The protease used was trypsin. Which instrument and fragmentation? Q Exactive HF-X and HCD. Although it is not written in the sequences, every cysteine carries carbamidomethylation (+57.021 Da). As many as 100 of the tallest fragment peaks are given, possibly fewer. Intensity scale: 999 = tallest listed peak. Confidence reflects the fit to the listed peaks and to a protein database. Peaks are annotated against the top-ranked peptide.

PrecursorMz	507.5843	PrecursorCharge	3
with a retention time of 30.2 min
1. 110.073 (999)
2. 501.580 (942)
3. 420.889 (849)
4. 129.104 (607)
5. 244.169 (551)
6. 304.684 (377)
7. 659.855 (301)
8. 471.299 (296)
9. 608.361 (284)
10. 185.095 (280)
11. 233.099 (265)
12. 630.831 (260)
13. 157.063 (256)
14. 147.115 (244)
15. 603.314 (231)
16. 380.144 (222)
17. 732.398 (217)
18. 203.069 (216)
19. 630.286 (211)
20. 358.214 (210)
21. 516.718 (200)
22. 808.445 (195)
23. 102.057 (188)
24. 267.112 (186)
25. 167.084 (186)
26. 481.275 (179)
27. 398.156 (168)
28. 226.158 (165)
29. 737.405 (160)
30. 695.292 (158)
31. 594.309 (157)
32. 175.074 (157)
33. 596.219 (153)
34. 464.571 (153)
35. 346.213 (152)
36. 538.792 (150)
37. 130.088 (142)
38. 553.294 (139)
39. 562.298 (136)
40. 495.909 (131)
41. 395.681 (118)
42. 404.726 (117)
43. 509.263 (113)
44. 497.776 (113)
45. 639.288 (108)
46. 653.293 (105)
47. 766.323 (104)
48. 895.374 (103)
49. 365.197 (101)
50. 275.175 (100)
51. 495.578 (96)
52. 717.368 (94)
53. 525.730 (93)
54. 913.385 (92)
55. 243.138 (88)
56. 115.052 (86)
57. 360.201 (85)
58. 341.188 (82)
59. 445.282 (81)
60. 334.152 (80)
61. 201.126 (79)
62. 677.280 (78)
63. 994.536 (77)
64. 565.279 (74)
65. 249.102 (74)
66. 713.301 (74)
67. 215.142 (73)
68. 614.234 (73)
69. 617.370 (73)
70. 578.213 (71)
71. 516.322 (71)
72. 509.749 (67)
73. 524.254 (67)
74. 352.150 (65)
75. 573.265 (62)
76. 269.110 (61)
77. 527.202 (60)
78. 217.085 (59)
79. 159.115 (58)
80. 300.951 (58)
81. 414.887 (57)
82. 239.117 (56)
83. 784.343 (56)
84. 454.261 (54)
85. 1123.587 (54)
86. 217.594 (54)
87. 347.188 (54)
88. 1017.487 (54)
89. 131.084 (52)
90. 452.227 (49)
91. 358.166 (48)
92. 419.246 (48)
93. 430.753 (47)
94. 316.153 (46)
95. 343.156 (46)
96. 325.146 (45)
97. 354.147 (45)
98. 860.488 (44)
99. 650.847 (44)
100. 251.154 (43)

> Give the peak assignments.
[(102.06, "a1+"), (110.07, "imm H"), (129.10, "y1-H2O+"), (130.09, "y1-NH3+"), (147.12, "y1+"), (217.09, "internal ES"), (226.16, "y2-H2O+"), (233.10, "a2+"), (239.12, "internal HE-CO"), (244.17, "y2+"), (249.10, "internal HE-H2O"), (251.15, "internal HL"), (267.11, "internal HE"), (269.11, "internal MH"), (304.68, "y5++"), (316.15, "internal ESV"), (341.19, "y3-NH3+"), (354.15, "internal HES"), (358.21, "y3+"), (360.20, "y6-H2O++"), (365.20, "internal HLN"), (380.14, "b3-H2O+"), (398.16, "b3+"), (404.73, "y7++"), (420.89, "y11+++"), (454.26, "y8++"), (464.57, "y12+++"), (471.30, "y4+"), (497.78, "y9++"), (501.58, "prec-H2O+++"), (516.72, "b9-H2O++"), (525.73, "b9++"), (527.20, "b4+"), (553.29, "y10-H2O++"), (562.30, "y10++"), (573.27, "b10-H2O++"), (596.22, "b5-H2O+"), (608.36, "y5+"), (614.23, "b5+"), (630.29, "b11-H2O++"), (630.83, "y11++"), (639.29, "b11++"), (695.29, "b6-H2O+"), (713.30, "b6+"), (737.41, "y6+"), (766.32, "b7-H2O+"), (784.34, "b7+"), (808.45, "y7+"), (895.37, "b8-H2O+"), (913.39, "b8+"), (1123.59, "y10+")]

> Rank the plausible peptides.
EMHESVAEHLNPK (confidence 99%)